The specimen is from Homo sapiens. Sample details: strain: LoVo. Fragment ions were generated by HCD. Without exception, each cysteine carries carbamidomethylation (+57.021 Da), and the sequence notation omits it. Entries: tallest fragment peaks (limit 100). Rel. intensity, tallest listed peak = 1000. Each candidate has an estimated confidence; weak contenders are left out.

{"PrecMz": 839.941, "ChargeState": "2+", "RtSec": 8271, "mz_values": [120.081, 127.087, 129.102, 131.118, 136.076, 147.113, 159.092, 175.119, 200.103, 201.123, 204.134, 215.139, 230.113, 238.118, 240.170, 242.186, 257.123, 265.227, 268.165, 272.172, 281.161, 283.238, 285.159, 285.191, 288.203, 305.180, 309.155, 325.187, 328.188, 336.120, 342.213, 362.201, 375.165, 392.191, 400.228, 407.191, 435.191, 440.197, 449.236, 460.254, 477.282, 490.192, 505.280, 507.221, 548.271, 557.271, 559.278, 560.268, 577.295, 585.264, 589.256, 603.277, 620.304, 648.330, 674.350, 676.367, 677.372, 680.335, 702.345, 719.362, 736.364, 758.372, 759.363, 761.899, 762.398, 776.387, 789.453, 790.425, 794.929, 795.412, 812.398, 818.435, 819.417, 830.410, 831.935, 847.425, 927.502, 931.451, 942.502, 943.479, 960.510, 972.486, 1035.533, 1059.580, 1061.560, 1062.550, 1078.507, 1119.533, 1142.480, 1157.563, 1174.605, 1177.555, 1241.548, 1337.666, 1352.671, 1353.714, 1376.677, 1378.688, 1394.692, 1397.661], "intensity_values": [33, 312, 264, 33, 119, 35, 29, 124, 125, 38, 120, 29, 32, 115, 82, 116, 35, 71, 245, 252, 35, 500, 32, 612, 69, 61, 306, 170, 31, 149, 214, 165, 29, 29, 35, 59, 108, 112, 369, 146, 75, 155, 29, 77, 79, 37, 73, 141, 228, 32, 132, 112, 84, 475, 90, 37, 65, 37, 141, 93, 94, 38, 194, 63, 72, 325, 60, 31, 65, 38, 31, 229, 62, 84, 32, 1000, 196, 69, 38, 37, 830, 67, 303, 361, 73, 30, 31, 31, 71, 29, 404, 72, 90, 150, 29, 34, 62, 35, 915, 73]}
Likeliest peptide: (+43.01)-IKGYDVIAQAQSGTGK (confidence 0.80); alternatively IK(+43.01)GYDVIAQAQSGTGK (confidence 0.20)
Too few site-determining ions to place the modification firmly.
Labelled peaks under the best match: a1 = 129.102; Imm-Y = 136.076; y1 = 147.113; int(AQ) = 200.103; y2 = 204.134; b2-NH3 = 268.165; b2 = 285.191; y3 = 305.180; b3-NH3 = 325.187; int(DVI) = 328.188; int(GYD) = 336.120; b3 = 342.213; y4 = 362.201; y5 = 449.236; a4 = 477.282; b4 = 505.280; y6-H2O = 559.278; y6-NH3 = 560.268; y6 = 577.295; b5-NH3 = 603.277; b5 = 620.304; y7 = 648.330; b6-NH3 = 702.345; b6 = 719.362; y8-H2O = 758.372; y8-NH3 = 759.363; y15++ = 761.899; y15++ isotope = 762.398; y8 = 776.387; y9-NH3 = 830.410; y9 = 847.425; y10-H2O = 942.502; y10-NH3 = 943.479; y10 = 960.510; y11 = 1059.580; y12-NH3 = 1157.563; y12 = 1174.605; y13 = 1337.666; y14-H2O = 1376.677; y14 = 1394.692